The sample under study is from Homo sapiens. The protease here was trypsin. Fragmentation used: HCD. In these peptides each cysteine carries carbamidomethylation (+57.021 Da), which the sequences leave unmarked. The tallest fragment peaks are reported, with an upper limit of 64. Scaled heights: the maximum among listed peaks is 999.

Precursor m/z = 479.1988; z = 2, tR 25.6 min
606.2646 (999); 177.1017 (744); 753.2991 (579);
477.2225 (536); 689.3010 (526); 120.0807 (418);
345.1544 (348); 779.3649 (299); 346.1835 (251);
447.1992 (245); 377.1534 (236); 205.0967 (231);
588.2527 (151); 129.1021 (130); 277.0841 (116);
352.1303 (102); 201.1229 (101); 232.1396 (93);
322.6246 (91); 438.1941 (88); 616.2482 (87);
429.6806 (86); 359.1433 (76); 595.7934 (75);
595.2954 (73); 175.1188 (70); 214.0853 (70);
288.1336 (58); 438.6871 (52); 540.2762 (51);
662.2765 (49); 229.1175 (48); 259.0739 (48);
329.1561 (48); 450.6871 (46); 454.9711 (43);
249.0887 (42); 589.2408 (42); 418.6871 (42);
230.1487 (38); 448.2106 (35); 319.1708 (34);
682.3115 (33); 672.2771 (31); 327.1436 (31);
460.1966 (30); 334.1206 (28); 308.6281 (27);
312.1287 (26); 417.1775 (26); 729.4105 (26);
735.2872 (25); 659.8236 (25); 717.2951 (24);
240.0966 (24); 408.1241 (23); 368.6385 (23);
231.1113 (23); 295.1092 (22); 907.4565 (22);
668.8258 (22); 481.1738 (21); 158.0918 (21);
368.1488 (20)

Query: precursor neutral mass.
With 1.00728 as the proton mass, (m/z − 1.00728) × 2 = 956.383 Da.

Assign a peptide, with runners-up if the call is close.
GFM(ox)EMNGR, firm, 99%

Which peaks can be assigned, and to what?
imm. F = 120.08, y1-17 = 158.09, y1 = 175.12, a2 = 177.10, b2 = 205.10, y2 = 232.14, int M(ox)E-28 = 249.09, int M(ox)E-18 = 259.07, int M(ox)E = 277.08, b3-64 = 288.13, int FM(ox) = 295.11, y3-17 = 329.16, b3-18 = 334.12, y6-64^2 = 345.15, y3 = 346.18, b3 = 352.13, y6-18^2 = 368.15, y6-17^2 = 368.64, y6^2 = 377.15, int M(ox)EM = 408.12, b4-64 = 417.18, y7-64^2 = 418.69, precursor-64^2 = 447.20, y7^2 = 450.69, y4-17 = 460.20, y4 = 477.22, b4 = 481.17, y5-18 = 588.25, y5-17 = 589.24, y5 = 606.26, y6-64 = 689.30, y6-18 = 735.29, y6 = 753.30

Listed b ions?
b2, b3 and b4.

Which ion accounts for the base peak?
m/z 606.2646 is y5: the last 5 residues (EMNGR), charge 1+.

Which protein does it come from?
Lipid droplet-regulating VLDL assembly factor AUP1 (AUP1, Q9Y679), residues 128 to 135.